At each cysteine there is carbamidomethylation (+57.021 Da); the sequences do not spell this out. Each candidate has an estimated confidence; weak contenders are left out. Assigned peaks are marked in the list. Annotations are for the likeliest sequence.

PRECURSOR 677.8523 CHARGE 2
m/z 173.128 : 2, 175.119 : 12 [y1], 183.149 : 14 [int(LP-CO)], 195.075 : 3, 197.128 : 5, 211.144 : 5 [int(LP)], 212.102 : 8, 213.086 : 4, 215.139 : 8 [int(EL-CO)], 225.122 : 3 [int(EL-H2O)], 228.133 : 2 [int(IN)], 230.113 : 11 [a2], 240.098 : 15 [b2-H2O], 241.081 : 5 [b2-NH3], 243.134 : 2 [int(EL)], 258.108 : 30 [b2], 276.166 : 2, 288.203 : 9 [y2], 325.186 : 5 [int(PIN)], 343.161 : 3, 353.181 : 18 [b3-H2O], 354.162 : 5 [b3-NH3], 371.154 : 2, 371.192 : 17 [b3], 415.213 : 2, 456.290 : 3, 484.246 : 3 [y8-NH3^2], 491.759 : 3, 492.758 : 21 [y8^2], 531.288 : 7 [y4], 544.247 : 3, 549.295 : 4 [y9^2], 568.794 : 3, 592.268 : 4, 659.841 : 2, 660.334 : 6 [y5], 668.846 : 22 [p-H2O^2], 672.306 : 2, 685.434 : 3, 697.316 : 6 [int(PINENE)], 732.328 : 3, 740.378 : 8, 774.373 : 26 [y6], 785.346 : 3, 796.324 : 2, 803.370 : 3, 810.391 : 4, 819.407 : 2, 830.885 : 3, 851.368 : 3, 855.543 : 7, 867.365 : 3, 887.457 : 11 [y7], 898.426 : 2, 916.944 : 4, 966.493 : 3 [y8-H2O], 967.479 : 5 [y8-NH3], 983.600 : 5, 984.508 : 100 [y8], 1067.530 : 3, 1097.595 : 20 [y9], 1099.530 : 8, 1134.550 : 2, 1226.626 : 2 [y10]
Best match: QELPINENEIR, 99%
Modified residues: none
Formula: C57H95N17O21
Precursor mass error: +0.9 ppm
Bond coverage: 9 of 10
Precursor neutral mass: 1353.690 Da
Order not shown by the fragments: N8-E9

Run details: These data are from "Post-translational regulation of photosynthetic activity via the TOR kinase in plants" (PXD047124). The sample originates from Nicotiana benthamiana. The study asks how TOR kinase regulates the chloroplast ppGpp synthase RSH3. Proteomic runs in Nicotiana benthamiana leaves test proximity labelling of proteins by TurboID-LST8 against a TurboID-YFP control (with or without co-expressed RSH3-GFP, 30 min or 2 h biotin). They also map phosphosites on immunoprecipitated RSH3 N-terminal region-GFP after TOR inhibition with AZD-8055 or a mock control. Sample conditions: material: leaf; treatment: AZD-8055 (TOR inhibitor); dose: 10 µM. Proteins were subjected to digestion with trypsin. Setup: Q Exactive, HCD.